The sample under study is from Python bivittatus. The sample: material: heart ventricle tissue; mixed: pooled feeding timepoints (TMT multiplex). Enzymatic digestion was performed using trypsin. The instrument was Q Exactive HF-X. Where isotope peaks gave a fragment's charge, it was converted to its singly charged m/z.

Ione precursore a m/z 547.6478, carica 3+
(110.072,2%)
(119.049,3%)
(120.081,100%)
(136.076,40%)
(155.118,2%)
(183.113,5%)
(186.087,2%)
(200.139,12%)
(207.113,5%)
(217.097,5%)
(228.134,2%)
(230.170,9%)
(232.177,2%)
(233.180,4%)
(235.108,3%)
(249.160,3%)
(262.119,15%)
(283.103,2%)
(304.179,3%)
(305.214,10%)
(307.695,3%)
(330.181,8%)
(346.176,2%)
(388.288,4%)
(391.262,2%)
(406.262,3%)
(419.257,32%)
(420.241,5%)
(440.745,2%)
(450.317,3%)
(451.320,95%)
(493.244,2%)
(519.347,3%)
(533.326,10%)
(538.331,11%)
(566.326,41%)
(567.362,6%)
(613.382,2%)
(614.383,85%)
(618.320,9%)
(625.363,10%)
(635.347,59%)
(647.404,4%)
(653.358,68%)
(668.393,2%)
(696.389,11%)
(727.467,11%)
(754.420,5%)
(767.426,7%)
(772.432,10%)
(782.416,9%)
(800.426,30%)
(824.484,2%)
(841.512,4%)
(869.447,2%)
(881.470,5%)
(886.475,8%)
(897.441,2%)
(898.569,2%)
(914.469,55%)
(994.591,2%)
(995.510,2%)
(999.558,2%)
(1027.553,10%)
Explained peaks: 120.08 -> imm. F, 451.32 -> y1, 614.38 -> y2, 653.36 -> b3, 635.35 -> b3-H2O, 914.47 -> b5, 566.33 -> b2, 136.08 -> imm. Y, 419.26 -> b1, 800.43 -> b4, 262.12 -> internal FN, 200.14 -> internal NL-CO, 727.47 -> y3, 538.33 -> a2, 1027.55 -> b6, 625.36 -> a3, 772.43 -> a4, 305.21 -> whole tag, 782.42 -> b4-H2O, 886.48 -> a5, 207.11 -> internal FS-CO, 217.10 -> internal FS-H2O, 841.51 -> y4, 235.11 -> internal FS, 307.70 -> y2++, 228.13 -> internal NL, 824.48 -> y4-NH3, 999.56 -> a6, 391.26 -> a1, 897.44 -> b5-NH3
Peptide matches:
- (tmtpro)-NFSFNLYK(tmtpro) - 0.99
Elemental formula: C66[13C]14H119N13[15N]4O19 | Explained intensity: 84% | Bond coverage: 7 of 7 | Protein match: Sorting and assembly machinery component 50 homolog (SAMM50, A0A9F2KV54) | Protein positions: 187-194 | Species: Python bivittatus